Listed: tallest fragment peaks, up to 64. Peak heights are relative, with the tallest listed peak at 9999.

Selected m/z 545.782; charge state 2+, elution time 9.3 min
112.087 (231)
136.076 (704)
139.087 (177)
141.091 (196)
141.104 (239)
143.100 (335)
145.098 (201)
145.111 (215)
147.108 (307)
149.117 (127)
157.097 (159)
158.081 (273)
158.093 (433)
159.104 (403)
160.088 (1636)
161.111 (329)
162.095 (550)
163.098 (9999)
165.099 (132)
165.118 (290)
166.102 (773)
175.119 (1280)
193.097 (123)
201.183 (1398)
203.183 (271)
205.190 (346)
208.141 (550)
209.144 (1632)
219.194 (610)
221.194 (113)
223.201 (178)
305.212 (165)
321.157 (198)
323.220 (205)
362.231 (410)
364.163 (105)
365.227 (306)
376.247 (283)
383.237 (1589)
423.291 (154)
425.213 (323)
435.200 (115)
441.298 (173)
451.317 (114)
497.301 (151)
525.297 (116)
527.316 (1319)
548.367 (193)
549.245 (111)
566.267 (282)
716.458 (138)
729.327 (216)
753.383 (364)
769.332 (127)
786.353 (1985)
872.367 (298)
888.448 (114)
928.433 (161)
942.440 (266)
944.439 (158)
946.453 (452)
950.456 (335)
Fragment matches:
175.119,y1 +R
566.267,y6
729.327,y7 +Y
362.231,b1 +(itraq8)-G
525.297,b2 +Y
753.383,b6
158.093,y1-NH3
321.157,y2-NH3
435.200,y4-NH3
549.245,y6-NH3
497.301,a2
112.087,immonium R-NH3
136.076,immonium Y
305.212,whole tag
Match: (itraq8)-GYGGGGYR
How sure: very likely
Modifications: an iTRAQ 8-plex tag on the N-terminus
Calculated mass: 1089.5510 Da
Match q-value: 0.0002
Measured neutral mass: 1089.549 Da
Order not fixed by the main ion series: none

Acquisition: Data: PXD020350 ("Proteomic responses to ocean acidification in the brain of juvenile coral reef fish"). The analysed material came from Acanthochromis polyacanthus. Sample conditions: material: whole brain; time: juvenile, 5 weeks old; extract: protein, tryptic peptides, SCX fractionated; mixed channels: control and elevated CO2 (short-term, long-term, inter-generational) for sensitive and tolerant parental phenotypes. Peptides were generated by digestion with trypsin. MS used: Q Exactive HF.